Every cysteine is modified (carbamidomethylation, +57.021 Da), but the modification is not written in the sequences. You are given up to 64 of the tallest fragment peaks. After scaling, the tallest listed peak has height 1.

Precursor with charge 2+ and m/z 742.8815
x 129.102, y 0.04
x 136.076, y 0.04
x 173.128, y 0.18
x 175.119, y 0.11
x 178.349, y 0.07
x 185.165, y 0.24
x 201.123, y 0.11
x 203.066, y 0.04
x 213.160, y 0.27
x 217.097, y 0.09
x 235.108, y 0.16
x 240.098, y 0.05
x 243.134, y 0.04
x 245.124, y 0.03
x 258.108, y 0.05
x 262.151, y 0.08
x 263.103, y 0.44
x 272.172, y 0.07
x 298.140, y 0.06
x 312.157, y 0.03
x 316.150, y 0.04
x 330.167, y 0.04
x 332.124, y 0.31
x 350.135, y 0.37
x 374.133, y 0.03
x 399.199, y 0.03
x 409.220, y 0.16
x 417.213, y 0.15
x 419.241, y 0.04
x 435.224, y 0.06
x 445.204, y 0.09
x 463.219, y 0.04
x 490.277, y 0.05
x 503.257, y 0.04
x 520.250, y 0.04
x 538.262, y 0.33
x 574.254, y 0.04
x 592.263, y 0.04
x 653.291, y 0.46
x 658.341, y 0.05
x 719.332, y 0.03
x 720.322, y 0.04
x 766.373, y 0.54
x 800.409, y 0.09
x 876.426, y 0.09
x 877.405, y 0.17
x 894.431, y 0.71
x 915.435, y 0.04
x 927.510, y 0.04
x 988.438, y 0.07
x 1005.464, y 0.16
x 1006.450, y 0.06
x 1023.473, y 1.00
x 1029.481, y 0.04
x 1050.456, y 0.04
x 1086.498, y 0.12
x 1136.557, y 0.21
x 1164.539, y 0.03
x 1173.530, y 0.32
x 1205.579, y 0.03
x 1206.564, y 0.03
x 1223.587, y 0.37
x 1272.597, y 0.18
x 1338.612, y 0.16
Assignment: VLVSGNDFYAFPR - very strong
PTMs: none | Molecular formula: C70H101N17O19 | Mass error: +1.7 ppm | Backbone bonds with an ion: 10 of 12 | Measured neutral mass: 1483.748 Da
Peak labels: imm. Y at 136.076 | y1 at 175.119 | a2 at 185.165 | b2 at 213.160 | y2 at 272.172 | y3 at 419.241 | y4 at 490.277 | y6 at 800.409 | y7 at 915.435 | y8 at 1029.481 | y9 at 1086.498 | y10 at 1173.530 | y11 at 1272.597
Probably mixed in: FDSLEQLDEFSR (2+), giving y2 at 262.151 | b2 at 263.103 | b3 at 350.135 | y3 at 409.220 | b4 at 463.219 | y4 at 538.262 | b5 at 592.263 | y5 at 653.291 | b6 at 720.322 | y6 at 766.373 | y7 at 894.431 | y8 at 1023.473 | y9 at 1136.557 | y10 at 1223.587 | y11 at 1338.612

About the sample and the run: Sample: Arabidopsis thaliana. Total protein from 11-day-old whole seedlings, chloroform-methanol precipitation, urea lysis, DTT/iodoacetamide, overnight tryptic digestion, C18 desalting; label-free LC-MS/MS on an Orbitrap Fusion Lumos. The sample: material: whole seedlings; time: 11 days old. Digested with trypsin. Fragmentation by HCD; spectra measured on Orbitrap Fusion Lumos.